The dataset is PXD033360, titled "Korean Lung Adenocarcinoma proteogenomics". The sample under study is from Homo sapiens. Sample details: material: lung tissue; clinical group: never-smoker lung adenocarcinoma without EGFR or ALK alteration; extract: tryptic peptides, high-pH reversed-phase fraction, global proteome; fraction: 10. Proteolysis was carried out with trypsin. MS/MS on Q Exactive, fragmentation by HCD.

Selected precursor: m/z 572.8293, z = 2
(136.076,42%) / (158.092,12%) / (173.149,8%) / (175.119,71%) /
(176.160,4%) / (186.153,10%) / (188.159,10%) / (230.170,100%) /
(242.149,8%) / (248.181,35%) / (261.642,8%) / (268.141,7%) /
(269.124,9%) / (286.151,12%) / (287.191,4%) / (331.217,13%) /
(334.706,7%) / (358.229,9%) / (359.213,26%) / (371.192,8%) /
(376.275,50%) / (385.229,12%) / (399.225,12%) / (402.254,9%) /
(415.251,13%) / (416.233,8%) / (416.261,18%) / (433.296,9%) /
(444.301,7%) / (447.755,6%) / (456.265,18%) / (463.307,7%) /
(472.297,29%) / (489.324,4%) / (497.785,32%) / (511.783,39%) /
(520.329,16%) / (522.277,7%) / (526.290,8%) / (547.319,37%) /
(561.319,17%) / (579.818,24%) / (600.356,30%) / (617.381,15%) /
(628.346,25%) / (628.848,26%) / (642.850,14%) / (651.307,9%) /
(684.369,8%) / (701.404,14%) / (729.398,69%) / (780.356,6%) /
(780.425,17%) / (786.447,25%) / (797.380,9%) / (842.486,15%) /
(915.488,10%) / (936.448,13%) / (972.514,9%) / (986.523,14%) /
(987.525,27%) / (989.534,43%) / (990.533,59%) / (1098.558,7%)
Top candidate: (tmt)-EIQEIQR (prob. 0.50) or (tmt)-ELQEIQR (prob. 0.50)
The sequence fits with Ile and with Leu.
Explained peaks, taking the likeliest candidate:
| m/z | ion |
|---|---|
| 175.12 | y1 +R |
| 416.26 | y3 +IQ |
| 786.45 | y6 +IQE |
| 359.21 | b1 +(tmt)-E |
| 472.30 | b2 +I |
| 600.36 | b3 +Q |
| 729.40 | b4 +E |
| 842.49 | b5 +I |
| 158.09 | y1-NH3 |
| 286.15 | y2-NH3 |
| 331.22 | a1 |
| 444.30 | a2 |
| 701.40 | a4 |
| 371.19 | IQE internal |
| 230.17 | whole tag |